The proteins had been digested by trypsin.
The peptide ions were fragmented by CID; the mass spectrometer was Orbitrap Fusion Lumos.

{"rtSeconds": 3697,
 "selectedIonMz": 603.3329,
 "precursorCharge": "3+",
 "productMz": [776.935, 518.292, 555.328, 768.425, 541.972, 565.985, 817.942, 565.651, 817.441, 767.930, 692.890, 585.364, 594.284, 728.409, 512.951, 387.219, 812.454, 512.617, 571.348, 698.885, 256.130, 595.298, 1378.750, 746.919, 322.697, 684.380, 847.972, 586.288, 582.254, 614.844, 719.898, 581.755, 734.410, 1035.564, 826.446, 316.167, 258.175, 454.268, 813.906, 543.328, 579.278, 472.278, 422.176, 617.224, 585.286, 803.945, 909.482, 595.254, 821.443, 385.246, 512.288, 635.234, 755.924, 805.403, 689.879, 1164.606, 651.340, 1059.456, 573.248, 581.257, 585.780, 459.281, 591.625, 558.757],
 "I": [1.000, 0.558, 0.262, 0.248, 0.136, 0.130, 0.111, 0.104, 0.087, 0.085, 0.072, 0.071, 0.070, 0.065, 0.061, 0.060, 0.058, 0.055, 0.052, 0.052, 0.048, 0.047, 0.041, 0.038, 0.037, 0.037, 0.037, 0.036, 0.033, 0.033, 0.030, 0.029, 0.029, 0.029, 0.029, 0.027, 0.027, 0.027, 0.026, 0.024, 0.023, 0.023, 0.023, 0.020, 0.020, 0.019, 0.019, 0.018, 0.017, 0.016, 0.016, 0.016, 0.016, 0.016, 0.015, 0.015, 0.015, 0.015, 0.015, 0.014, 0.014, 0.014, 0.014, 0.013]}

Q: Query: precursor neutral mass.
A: Neutral mass: 1806.977 Da; formula: (m/z − 1.00728) × 3.

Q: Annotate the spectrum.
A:
* 256.13 = b3
* 258.18 = y4 2+
* 322.70 = y5 2+
* 387.22 = y6 2+
* 518.29 = y14 3+
* 541.97 = y15 3+
* 565.65 = y16 3+
* 565.99 = y16 3+ isotope
* 614.84 = y10 2+
* 684.38 = y12-NH3 2+
* 692.89 = y12 2+
* 719.90 = y13-NH3 2+
* 728.41 = y13 2+
* 767.93 = y14-H2O 2+
* 768.43 = y14-NH3 2+
* 776.94 = y14 2+
* 803.95 = y15-NH3 2+
* 812.45 = y15 2+
* 817.44 = b16 2+
* 817.94 = b16 2+ isotope
* 847.97 = y16 2+
* 1035.56 = b11
* 1164.61 = b12

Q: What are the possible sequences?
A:
1. (ac)-AAAPAGVGRLEEEALRR 99%